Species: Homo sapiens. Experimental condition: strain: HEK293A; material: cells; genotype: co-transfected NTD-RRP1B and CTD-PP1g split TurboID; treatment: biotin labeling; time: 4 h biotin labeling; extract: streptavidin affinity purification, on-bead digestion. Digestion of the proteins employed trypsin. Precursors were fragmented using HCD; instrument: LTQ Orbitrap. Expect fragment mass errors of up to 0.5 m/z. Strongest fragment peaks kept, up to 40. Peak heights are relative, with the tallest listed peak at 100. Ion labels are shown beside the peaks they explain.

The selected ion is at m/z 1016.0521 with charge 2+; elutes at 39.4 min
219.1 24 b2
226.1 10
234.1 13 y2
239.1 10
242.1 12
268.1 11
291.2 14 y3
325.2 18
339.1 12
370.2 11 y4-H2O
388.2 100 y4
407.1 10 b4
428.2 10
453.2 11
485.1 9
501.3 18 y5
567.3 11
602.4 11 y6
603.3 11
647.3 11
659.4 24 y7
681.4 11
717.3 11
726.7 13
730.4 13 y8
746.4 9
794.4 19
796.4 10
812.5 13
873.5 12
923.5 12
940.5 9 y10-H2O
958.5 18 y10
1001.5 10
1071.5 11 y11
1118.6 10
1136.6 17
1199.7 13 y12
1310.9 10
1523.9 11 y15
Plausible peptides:
* AFMGTPVQKLDLAGTLPGSK | very high
Molecular formula: C91H151N23O27S
Precursor mass error: +1.3 ppm
Share of listed intensity explained: 50%
Bonds covered: 13 of 19
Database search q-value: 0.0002
Source protein: Proliferation marker protein Ki-67 (MKI67, P46013)
Residues: 1189-1208
Taxon: Homo sapiens